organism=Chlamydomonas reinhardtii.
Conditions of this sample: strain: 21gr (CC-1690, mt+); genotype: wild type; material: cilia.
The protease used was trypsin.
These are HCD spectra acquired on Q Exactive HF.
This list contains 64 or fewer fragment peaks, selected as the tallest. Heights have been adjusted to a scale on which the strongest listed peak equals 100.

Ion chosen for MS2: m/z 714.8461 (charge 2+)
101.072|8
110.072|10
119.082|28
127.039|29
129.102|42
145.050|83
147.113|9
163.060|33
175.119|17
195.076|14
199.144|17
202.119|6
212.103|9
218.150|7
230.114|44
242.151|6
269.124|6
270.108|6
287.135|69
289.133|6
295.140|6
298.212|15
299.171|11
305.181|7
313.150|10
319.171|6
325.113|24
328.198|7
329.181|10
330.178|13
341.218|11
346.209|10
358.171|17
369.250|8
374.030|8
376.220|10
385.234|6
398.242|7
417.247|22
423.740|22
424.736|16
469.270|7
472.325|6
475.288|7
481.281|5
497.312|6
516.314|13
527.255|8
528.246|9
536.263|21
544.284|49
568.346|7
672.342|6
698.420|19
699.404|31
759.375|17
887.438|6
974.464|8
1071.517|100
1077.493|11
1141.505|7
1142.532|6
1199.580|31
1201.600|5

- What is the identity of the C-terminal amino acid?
  It is arginine (R).

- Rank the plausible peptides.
  TQGAPSQSQPGAGSR
Reliability: 0.99

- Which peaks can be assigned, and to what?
  101.072 → Q immonium
175.119 → y1
202.119 → a2
212.103 → b2-H2O
230.114 → b2
269.124 → b3-H2O
270.108 → b3-NH3
287.135 → b3
295.140 → internal PSQ-H2O
313.150 → internal PSQ
319.171 → y3
330.178 → a4
358.171 → b4
527.255 → y6-NH3
536.263 → y11²⁺
544.284 → y6
672.342 → y7
759.375 → y8
887.438 → y9
974.464 → y10
1071.517 → y11
1199.580 → y13

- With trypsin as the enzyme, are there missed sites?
  No site was missed.

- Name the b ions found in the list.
  b2, b3 and b4.

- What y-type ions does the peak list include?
  y1, y3, y6, y7, y8, y9, y10, y11 and y13.